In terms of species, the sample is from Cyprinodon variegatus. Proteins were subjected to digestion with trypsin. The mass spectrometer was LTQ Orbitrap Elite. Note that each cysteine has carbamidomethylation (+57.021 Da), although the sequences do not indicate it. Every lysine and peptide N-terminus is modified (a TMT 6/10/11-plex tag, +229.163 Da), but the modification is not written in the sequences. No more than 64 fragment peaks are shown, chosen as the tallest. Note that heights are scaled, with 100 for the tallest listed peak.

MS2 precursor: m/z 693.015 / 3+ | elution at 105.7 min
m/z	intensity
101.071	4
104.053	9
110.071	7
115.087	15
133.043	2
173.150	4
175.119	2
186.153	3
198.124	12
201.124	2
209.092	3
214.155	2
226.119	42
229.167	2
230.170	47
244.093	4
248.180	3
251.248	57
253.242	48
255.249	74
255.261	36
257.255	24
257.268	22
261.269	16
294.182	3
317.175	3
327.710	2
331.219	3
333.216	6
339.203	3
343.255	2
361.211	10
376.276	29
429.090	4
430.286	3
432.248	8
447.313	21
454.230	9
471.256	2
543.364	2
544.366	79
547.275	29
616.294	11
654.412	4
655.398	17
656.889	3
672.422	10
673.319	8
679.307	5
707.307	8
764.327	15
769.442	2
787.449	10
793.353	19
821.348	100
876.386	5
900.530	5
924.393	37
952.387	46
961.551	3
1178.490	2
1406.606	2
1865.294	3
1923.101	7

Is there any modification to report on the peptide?
Nope.

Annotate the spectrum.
{"101.071": "Imm-Q", "104.053": "Imm-M", "133.043": "Imm-C(cam)", "198.124": "internal PQ-CO", "226.119": "internal PQ", "230.170": "tag ion", "244.093": "internal DQ", "333.216": "a_1", "339.203": "internal PQI", "361.211": "b_1", "376.276": "y_1", "430.286": "y_2-NH3", "432.248": "b_2", "447.313": "y_2", "454.230": "internal PQID", "544.366": "y_3", "547.275": "b_3", "654.412": "y_4-H2O", "655.398": "y_4-NH3", "672.422": "y_4", "679.307": "a_4", "707.307": "b_4", "764.327": "b_5", "769.442": "y_5-H2O", "787.449": "y_5", "793.353": "a_6", "821.348": "b_6", "900.530": "y_6", "924.393": "a_7", "952.387": "b_7"}

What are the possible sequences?
MADCGGMPQIDQPAK, 99%